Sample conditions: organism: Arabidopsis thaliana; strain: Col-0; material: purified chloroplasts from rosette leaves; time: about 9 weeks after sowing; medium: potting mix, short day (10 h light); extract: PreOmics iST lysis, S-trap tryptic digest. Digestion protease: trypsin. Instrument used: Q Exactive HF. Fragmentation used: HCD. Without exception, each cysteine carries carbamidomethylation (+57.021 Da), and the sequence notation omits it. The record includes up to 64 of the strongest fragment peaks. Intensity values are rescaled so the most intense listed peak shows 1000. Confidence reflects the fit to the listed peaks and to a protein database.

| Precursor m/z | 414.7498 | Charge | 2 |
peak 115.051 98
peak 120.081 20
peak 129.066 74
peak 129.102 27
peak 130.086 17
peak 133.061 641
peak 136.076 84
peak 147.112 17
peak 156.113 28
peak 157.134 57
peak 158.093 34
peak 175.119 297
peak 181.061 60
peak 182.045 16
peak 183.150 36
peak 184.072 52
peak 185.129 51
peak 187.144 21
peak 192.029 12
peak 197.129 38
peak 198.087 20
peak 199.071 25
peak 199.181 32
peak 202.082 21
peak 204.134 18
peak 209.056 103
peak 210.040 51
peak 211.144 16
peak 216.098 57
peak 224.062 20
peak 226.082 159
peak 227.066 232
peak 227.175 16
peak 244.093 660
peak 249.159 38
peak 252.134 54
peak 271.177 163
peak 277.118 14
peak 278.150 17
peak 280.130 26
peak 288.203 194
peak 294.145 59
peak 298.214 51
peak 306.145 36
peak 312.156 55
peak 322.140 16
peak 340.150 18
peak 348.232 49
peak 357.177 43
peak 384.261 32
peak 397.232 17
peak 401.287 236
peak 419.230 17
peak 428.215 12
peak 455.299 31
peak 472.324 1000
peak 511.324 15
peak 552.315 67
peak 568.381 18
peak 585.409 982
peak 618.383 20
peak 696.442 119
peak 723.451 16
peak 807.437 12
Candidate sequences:
  DQIAIIR (confidence 99%)
Modifications: none | Calculated mass: 827.4865 Da | Mass error: -1.8 ppm | Intensity explained: 69% | Source protein: Serine protease SPPA, chloroplastic (SPPA, Q9C9C0) | Protein positions: 374-380
Labelled peaks: 175.119 (y1), 288.203 (y2), 401.287 (y3), 472.324 (y4), 585.409 (y5), 244.093 (b2), 357.177 (b3), 428.215 (b4), 158.093 (y1-NH3), 271.177 (y2-NH3), 384.261 (y3-NH3), 455.299 (y4-NH3), 568.381 (y5-NH3), 696.442 (y6-NH3), 226.082 (b2-H2O), 227.066 (b2-NH3), 340.150 (b3-NH3), 216.098 (a2), 157.134 (internal IA-CO), 185.129 (internal IA), 199.181 (internal II-CO), 227.175 (internal II), 298.214 (internal IAI)